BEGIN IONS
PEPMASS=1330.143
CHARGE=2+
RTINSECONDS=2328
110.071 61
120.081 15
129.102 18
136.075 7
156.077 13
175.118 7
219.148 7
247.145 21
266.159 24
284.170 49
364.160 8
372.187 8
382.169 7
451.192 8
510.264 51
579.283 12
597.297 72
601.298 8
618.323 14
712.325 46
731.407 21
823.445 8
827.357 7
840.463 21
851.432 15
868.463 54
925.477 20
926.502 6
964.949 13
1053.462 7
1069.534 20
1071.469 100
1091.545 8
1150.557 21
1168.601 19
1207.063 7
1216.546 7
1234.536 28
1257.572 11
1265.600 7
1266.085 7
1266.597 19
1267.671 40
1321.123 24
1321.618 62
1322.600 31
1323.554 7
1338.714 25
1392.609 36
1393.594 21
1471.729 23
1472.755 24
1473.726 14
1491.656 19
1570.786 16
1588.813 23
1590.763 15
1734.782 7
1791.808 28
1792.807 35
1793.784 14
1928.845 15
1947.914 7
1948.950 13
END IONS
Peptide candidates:
- FVLSGNLHGGSVVASYPFDDSPEHK: 0.99
Mods: none
Formula: C120H175N31O38
Calculated monoisotopic mass: 2658.2714 Da
Organism: Homo sapiens
Observed mass: 2658.271 Da
Residues the ladder does not order: F1-V2, L3-N6, G10-S11, P17-F18, P22-E23, H24-K25
Peaks accounted for:
- y9, 1071.469
- y5, 597.297
- parent-NH3++, 1321.618
- imm. H, 110.071
- b8, 868.463
- y4, 510.264
- y2, 284.170
- y6, 712.325
- b13, 1267.671
- y12, 1392.609
- y17 isotope, 1792.807
- y10, 1234.536
- y17, 1791.808
- b14, 1338.714
- y2-H2O, 266.159
- parent-H2O++, 1321.123
- b16, 1588.813
- b7, 731.407
- b2, 247.145
- a8, 840.463
- b9, 925.477
- b11, 1069.534
- y13, 1491.656
- b12, 1168.601
- y1-H2O, 129.102
- b16-H2O, 1570.786
- imm. F, 120.081
- y14, 1590.763
- y18, 1928.845
- b8-NH3, 851.432
- b6, 618.323
- y18++, 964.949
- y5-H2O, 579.283
- b6-NH3, 601.298
- SPEH internal, 451.192
- PEH internal, 364.160
- LSGN internal, 372.187
- y23++, 1207.063
- y7, 827.357
- y9-H2O, 1053.462
- imm. Y, 136.075
- y10-H2O, 1216.546
- a2, 219.148
- y16, 1734.782

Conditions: The sample is from Homo sapiens. Experimental condition: run type: fraction series; strain: MHCC97H; material: cells; health: hepatocellular carcinoma; method: Q Exactive, data-dependent LC-MS/MS. The experiment used HCD for fragmentation.